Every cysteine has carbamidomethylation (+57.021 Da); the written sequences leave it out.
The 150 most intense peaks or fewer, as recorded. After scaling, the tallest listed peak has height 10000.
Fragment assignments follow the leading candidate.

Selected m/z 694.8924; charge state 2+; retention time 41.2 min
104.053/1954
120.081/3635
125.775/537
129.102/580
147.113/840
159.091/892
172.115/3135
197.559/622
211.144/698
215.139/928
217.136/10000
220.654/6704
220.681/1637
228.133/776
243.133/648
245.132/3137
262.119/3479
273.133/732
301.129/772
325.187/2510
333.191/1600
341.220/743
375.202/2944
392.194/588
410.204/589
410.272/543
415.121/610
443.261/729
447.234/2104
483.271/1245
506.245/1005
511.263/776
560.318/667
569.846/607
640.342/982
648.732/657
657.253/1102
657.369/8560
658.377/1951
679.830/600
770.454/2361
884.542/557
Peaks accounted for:
y1: 147.113
y2: 333.191
y3: 447.234
y4: 560.318
y5: 657.369
y6: 770.454
b2: 245.132
b4: 506.245
y1-H2O: 129.102
y5-NH3: 640.342
a2: 217.136
IP internal: 211.144
NL internal: 228.133
FN internal: 262.119
NW-CO internal: 273.133
NW internal: 301.129
PLN internal: 325.187
NLI internal: 341.220
IFN internal: 375.202
PLNW internal: 511.263
imm M: 104.053
imm F: 120.081
imm W: 159.091
y5 iso1: 658.377
ID: MIFNLIPLNWK [almost certain]
Modified residues: none; Theoretical neutral mass: 1387.7686 Da; Explained intensity: 71%; Cleavages seen: 8 of 10; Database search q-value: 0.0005; Species: Plasmodium falciparum; Neutral mass: 1387.770 Da; Stretches of unproven order: M1-I2, F3-N4

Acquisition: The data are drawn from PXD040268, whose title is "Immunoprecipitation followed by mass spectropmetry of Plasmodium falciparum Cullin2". The sample material stems from Plasmodium falciparum 3D7. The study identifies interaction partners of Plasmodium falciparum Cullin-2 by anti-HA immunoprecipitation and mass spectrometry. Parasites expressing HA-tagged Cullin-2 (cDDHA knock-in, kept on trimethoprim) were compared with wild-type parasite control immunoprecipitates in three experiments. Conditions of this sample: material: asexual blood-stage parasites (saponin-isolated); genotype: PfCullin-2-cDDHA knock-in (HA-tagged); treatment: bait PfCullin-2-HA; extract: anti-HA immunoprecipitate. The protein sample was treated with trypsin for digestion. Instrument: Q Exactive HF (fragmentation by HCD).